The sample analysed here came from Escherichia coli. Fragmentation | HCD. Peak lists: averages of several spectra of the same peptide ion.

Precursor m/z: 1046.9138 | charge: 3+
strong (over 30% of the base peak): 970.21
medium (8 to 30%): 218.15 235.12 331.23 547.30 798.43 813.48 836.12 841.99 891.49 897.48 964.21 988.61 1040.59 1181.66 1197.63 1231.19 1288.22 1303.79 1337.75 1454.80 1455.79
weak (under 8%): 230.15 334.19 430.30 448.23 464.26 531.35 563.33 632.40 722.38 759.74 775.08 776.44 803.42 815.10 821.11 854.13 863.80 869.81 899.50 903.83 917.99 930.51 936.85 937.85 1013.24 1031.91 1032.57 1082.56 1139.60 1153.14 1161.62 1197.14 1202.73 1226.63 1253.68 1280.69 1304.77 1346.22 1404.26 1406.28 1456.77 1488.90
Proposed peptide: TKPHVNVGTIGHVDHGK(cm)TTLTAAITTVLAK - 90%
Theoretical neutral mass: 3137.7197 Da
Intensity explained: 26%
Bonds covered: 14 of 29
Peak identities: 218.15 (y2), 331.23 (y3), 430.30 (y4), 531.35 (y5), 632.40 (y6), 988.61 (y10), 1202.73 (y12), 1303.79 (y13), 1013.24 (y29+++), 230.15 (b2), 464.26 (b4), 563.33 (b5), 776.44 (b7), 1197.63 (b23++), 891.49 (y17-NH3++), 1346.22 (b26-H2O++), 334.19 (internal PHV), 448.23 (internal PHVN), 547.30 (internal PHVNV), 1304.77 (y13 iso1)